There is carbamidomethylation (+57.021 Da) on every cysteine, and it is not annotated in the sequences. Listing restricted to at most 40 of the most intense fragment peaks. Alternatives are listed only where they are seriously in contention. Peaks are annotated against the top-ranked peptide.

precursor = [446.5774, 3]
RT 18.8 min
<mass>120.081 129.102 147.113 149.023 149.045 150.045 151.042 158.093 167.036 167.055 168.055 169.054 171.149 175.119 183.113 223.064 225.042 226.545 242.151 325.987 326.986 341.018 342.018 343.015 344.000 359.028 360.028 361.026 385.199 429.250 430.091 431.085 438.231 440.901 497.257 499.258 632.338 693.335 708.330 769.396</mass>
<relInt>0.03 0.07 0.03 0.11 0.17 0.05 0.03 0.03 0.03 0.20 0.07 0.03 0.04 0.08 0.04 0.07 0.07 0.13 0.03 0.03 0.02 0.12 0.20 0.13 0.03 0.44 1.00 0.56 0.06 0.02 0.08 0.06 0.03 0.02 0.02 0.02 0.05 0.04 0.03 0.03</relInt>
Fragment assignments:
158.093: y1-NH3+
175.119: y1+
385.199: y6++
438.231: b4-H2O+
440.901: p-NH3+++
499.258: y8++
632.338: y5+
769.396: y6+
Sequences that fit: {"QVLDIHEEAKR": 0.90}
Mods: none; Calculated mass: 1336.7099 Da; Precursor mass error: +0.3 ppm; Explained intensity: 8%; Bonds covered: 4 of 10; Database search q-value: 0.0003; Protein match: RRM domain-containing protein (FOMPIDRAFT_1024540, S8E0B1); Measured neutral mass: 1336.710 Da; Residues the ladder does not order: Q1-L3, D4-I5, E7-K10

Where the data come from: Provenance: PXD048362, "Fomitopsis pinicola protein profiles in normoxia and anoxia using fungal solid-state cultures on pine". Organism(s): Fomitopsis pinicola. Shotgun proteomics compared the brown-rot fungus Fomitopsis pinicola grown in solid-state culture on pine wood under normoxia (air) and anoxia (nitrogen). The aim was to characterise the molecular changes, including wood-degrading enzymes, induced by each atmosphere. The peptides come from proteins digested with trypsin. Spectra were acquired on Orbitrap Exploris 480.